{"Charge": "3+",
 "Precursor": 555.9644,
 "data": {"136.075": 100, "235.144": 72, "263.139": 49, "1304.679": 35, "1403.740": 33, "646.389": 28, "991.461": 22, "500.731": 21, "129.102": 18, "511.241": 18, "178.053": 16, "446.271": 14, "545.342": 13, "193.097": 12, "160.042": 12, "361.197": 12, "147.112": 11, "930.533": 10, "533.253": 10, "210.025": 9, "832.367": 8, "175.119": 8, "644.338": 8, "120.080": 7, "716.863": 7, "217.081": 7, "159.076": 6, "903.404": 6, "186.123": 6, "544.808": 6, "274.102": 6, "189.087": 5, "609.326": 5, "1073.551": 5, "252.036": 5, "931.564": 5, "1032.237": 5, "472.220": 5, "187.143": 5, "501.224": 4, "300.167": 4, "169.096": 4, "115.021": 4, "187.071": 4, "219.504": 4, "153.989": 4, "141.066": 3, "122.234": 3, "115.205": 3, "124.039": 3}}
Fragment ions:
147.112,y1+ +K
446.271,y3+ +NK(+57.02)
545.342,y4+ +V
646.389,y5+ +T
930.533,y8+ +GNI
544.808,y10++ +GT
609.326,y11++ +E
1304.679,y12+ +S
1403.740,y13+ +V
263.139,b2+ +VY
129.102,y1-H2O+
644.338,y12-NH3++
235.144,a2+
141.066,int(GT-H2O)
159.076,int(GT)
187.071,int(EG)
189.087,int(SE-CO)
217.081,int(SE)
274.102,int(SEG)
300.167,int(NK(+57.02))
136.075,immonium Y
Proposed peptides:
1. VYVSEGTGNITVNK(+57.02)K: likely
Observed mass: 1664.871 Da

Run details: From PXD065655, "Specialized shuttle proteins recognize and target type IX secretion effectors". Species of origin: Flavobacterium johnsoniae. Recorded for this sample: strain: CJ1827 (streptomycin-resistant derivative of ATCC 17061); material: cell lysate; medium: Casitone Yeast Extract (CYE); extract: anti-GFP co-immunoprecipitation after DSSO cross-linking. Proteolysis: trypsin. MS/MS acquired on Q Exactive Plus. Fragment peaks have been charge-reduced to 1+ wherever their charge could be determined.